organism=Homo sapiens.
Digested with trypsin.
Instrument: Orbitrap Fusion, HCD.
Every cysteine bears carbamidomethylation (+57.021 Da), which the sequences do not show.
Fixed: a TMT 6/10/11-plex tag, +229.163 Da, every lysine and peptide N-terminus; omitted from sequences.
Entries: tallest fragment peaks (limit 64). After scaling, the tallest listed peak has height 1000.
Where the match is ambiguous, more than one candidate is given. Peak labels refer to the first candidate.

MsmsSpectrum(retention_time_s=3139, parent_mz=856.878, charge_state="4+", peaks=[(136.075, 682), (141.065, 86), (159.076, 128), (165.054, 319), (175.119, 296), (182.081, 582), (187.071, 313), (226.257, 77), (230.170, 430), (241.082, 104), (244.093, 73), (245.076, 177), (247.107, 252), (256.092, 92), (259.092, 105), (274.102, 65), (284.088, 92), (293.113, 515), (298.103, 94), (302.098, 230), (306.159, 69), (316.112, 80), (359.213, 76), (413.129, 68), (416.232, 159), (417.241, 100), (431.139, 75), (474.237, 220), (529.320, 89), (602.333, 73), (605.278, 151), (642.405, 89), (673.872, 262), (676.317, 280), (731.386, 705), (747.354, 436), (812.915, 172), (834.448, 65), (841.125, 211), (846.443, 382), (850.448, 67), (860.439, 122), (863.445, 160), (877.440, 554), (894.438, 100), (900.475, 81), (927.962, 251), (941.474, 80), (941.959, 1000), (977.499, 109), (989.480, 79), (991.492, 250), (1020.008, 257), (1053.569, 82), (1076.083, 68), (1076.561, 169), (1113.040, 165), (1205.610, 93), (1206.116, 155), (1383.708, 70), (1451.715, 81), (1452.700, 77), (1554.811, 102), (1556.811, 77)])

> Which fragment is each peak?
136.08 is imm. Y, 141.07 is internal-SA-H2O, 159.08 is internal-SA, 182.08 is y1, 187.07 is internal-AD, 230.17 is intact tag, 241.08 is internal-EE-H2O, 244.09 is internal-GAD, 245.08 is internal-ED, 256.09 is internal-ADS-H2O, 259.09 is internal-EE, 274.10 is internal-ADS, 284.09 is internal-DGE-H2O, 293.11 is y2-H2O, 298.10 is internal-EGE-H2O, 302.10 is internal-DGE, 316.11 is internal-EGE, 359.21 is b1, 431.14 is internal-GEDE, 474.24 is b2, 602.33 is internal-EKD, 605.28 is b3, 673.87 is b8++, 676.32 is b4, 731.39 is b9++, 747.35 is b5, 812.92 is b10++, 860.44 is b6, 877.44 is b11++, 941.96 is b12++, 989.48 is b7, 991.49 is b13++, 1020.01 is b14++, 1113.04 is b16++

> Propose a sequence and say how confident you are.
EDMAALEKDYEEVGADSADGEDEGEEY (almost certain)

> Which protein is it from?
Tubulin alpha-1C chain (TUBA1C, Q9BQE3), residues 423 to 449.

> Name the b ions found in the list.
b1, b2, b3, b4, b5, b6, b7, b8, b9, b10, b11, b12, b13, b14 and b16.

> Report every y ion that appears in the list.
y1.